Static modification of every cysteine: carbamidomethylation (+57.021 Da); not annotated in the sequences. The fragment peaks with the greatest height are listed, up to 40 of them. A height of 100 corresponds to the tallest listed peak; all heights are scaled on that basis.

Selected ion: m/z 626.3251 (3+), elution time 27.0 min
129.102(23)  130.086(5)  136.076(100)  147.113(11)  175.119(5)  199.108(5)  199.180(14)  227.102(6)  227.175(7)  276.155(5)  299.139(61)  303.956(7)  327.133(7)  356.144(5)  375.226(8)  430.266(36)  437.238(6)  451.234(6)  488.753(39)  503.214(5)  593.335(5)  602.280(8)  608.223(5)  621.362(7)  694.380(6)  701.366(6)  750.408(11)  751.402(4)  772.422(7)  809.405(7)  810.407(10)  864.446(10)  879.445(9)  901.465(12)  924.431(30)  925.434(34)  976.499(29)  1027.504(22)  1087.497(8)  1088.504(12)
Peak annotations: 147.113 y1, 276.155 y2, 375.226 y3, 621.362 y5, 750.408 y6, 879.445 y7, 976.499 y8, 488.753 y8++, 772.422 b7, 901.465 b8, 451.234 b8++, 129.102 y1-H2O, 130.086 y1-NH3, 1088.504 y9-NH3, 199.108 b2-NH3, 356.144 int. EPE, 503.214 int. PEEF, 602.280 int. PEEFV
Best candidate: SKKVEEAEPEEFVVEK, high, 99%
PTMs: none
Chemical formula: C83H133N19O30
Theoretical neutral mass: 1875.9466 Da
Precursor mass error: +3.7 ppm
Backbone bonds with an ion: 8 of 15
Organism: Homo sapiens
Neutral mass: 1875.953 Da
Order not fixed by the main ion series: S1-A7, F12-V13
Probable co-eluting peptide: YYDDTYPSVK/2 at m/z 625.78, with 327.133 b2, 430.266 y4, 694.380 y6, 809.405 y7, 924.431 y8, 1087.497 y9

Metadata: The sample was obtained from Homo sapiens. Conditions of this sample: strain: RD cell line; EV-A71 strain H; material: cells; medium: DMEM with 2% FBS; treatment: EV-A71 infection + Pien Tze Huang; dose: 20 µg/mL Pien Tze Huang; MOI 0.01; time: 24 h. The digesting enzyme was trypsin. Note that the data were acquired on Q Exactive HF with HCD fragmentation.